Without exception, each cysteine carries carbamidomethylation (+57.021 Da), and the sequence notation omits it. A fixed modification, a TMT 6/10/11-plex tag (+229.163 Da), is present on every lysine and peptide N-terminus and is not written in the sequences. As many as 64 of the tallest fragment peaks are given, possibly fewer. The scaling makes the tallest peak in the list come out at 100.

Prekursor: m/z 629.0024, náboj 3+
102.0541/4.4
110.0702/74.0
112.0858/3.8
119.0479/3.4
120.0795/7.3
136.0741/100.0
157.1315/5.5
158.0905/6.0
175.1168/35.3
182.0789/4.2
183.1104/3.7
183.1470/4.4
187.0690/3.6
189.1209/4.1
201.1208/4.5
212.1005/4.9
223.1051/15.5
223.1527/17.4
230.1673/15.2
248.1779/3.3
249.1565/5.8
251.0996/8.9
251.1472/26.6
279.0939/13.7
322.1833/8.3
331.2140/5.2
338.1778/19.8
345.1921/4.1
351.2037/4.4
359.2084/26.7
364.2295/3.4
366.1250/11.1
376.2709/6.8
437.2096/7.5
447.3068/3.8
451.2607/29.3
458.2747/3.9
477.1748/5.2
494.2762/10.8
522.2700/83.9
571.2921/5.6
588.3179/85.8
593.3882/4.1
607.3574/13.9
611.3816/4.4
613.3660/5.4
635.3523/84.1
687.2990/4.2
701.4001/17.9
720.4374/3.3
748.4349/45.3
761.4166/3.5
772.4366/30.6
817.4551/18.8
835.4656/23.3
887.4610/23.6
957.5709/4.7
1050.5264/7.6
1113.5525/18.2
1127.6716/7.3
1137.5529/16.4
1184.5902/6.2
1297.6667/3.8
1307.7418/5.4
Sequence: EYILSYDALHIYR (prob. 99%)
Mods: only the fixed ones
Calculated mass: 1883.9984 Da
Precursor error: -6.9 ppm
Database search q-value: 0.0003
Residues whose order the peaks leave open: none
Peak identities: imm E 102.05 | imm H 110.07 | imm R-NH3 112.09 | imm Y 136.07 | y1-NH3 158.09 | y1 175.12 | int LS-H2O 183.11 | int DA 187.07 | int LS 201.12 | int SY-CO 223.11 | int LH-CO 223.15 | intact tag 230.17 | int SY 251.10 | int LH 251.15 | int YD 279.09 | int ALH 322.18 | a1 331.21 | y2 338.18 | y5 2+ 351.20 | b1 359.21 | int LHI 364.23 | int SYD 366.13 | int DALH 437.21 | y3 451.26 | a2 494.28 | b2 522.27 | y4-NH3 571.29 | y4 588.32 | a3 607.36 | b3 635.35 | y5 701.40 | a4 720.44 | b4 748.43 | y6 772.44 | b5-H2O 817.46 | b5 835.47 | y7 887.46 | y8 1050.53 | b7 1113.55 | y9 1137.55 | b8 1184.59 | b9 1297.67

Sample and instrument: Sampled organism(s): Nematostella vectensis. Recorded for this sample: material: decellularized mesoglea (extracellular matrix). Digestion enzyme: trypsin. Acquisition was done on Q Exactive.